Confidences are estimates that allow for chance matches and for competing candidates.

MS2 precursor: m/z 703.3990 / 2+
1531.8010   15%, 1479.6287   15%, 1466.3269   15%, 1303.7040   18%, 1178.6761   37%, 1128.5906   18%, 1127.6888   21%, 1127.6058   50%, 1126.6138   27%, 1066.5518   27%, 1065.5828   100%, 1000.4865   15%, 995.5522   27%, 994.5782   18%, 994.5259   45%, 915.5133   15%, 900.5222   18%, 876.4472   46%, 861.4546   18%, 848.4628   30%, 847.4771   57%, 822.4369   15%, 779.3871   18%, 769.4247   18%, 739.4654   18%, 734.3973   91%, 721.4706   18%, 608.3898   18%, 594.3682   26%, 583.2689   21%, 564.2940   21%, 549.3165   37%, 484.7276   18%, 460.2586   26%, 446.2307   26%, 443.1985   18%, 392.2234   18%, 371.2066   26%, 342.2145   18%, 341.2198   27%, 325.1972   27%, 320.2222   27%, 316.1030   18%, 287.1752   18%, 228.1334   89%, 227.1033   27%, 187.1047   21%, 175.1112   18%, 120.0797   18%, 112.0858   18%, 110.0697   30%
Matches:
1) LNLAFIANLFNR: 90%
Mods: none
Calculated monoisotopic mass: 1404.7878 Da
Precursor mass error: -3.1 ppm
Matched intensity: 33%
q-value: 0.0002
Precursor neutral mass: 1404.783 Da
Interpreted peaks:
| m/z | ion |
|---|---|
| 112.0858 | imm. R-NH3 |
| 120.0797 | imm. F |
| 228.1334 | b2+ |
| 341.2198 | b3+ |
| 549.3165 | y4+ |
| 734.3973 | y6+ |
| 847.4771 | y7+ |
| 1065.5828 | y9+ |
| 1178.6761 | y10+ |

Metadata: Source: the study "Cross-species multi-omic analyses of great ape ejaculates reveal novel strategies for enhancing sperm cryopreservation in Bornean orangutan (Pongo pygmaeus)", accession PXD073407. The study covers Pan troglodytes and Pongo pygmaeus. Experimental condition: material: sperm cells. Protease used: trypsin. The data come from Orbitrap Fusion.